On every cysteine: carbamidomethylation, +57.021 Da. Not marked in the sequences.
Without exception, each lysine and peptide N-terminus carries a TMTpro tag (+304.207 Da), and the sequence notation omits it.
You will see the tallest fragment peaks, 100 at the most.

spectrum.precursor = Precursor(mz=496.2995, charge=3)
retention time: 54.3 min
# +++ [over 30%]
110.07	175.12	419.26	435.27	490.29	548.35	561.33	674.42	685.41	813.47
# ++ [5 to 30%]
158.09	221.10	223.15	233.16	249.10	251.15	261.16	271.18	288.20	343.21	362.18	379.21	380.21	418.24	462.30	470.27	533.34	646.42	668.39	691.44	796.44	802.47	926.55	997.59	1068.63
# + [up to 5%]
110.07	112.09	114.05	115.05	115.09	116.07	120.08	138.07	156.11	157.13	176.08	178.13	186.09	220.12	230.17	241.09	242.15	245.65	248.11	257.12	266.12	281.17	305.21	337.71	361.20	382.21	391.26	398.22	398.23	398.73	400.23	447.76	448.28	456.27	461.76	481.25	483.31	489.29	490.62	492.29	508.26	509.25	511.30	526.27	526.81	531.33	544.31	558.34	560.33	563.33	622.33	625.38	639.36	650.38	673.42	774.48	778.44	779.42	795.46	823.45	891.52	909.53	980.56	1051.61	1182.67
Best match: NAALQHLFIR [99%]
Molecular formula: C62[13C]7H112N18[15N]2O16; Monoisotopic mass: 1485.8741 Da; Intensity explained: 87%; Cleavages seen: 9 of 9; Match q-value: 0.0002; Taxon: Homo sapiens; Residues whose order the peaks leave open: none
Assigned peaks:
mz,ion
110.07,immonium H
112.09,immonium R-NH3
120.08,immonium F
158.09,y(1)-NH3
175.12,y(1)
223.15,int HL-CO
233.16,int LF-CO
242.15,int LQ
251.15,int HL
261.16,int LF
266.12,int QH
271.18,y(2)-NH3
288.20,y(2)
305.21,cleaved tag
343.21,y(5)^2
379.21,int LQH
391.26,a(1)
398.22,int HLF
398.73,y(6)-NH3^2
418.24,y(3)-NH3
419.26,b(1)
435.27,y(3)
461.76,b(6)-NH3^2
462.30,a(2)
470.27,b(6)^2
490.29,b(2)
490.62,parent-NH3^3
492.29,int LQHL
511.30,int HLFI
526.27,int QHLF
526.81,b(7)^2
531.33,y(4)-NH3
533.34,a(3)
544.31,b(3)-NH3
548.35,y(4)
561.33,b(3)
646.42,a(4)
668.39,y(5)-NH3
674.42,b(4)
685.41,y(5)
774.48,a(5)
796.44,y(6)-NH3
802.47,b(5)
813.47,y(6)
909.53,y(7)-NH3
926.55,y(7)
980.56,y(8)-NH3
997.59,y(8)
1051.61,y(9)-NH3
1068.63,y(9)

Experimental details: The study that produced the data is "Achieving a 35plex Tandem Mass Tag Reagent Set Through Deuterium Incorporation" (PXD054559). Sample organism: Homo sapiens. Recorded for this sample: material: cells. Protein digestion was performed with trypsin. Fragmentation: HCD.